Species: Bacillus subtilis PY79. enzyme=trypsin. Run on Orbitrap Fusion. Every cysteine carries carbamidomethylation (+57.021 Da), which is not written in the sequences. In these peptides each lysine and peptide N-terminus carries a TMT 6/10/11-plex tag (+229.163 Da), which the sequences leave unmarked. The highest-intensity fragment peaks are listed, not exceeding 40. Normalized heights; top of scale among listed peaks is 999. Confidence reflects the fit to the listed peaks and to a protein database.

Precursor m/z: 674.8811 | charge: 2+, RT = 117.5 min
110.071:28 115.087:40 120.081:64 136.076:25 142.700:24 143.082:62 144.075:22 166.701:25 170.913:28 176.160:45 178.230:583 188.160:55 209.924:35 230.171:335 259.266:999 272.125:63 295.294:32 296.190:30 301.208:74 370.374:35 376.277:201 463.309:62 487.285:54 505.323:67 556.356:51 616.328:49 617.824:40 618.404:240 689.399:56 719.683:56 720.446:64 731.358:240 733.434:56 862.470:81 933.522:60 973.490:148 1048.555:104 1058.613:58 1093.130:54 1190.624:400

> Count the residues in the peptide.
It contains 7 residues.

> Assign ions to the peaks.
230.17 tag ion; 301.21 b1; 376.28 y1; 487.29 b2; 505.32 y2; 616.33 b3; 618.40 y3; 731.36 b4; 733.43 y4; 862.47 y5; 973.49 b6; 1048.56 y6

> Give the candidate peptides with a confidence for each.
AWEDLEK
Chance of being right: 0.99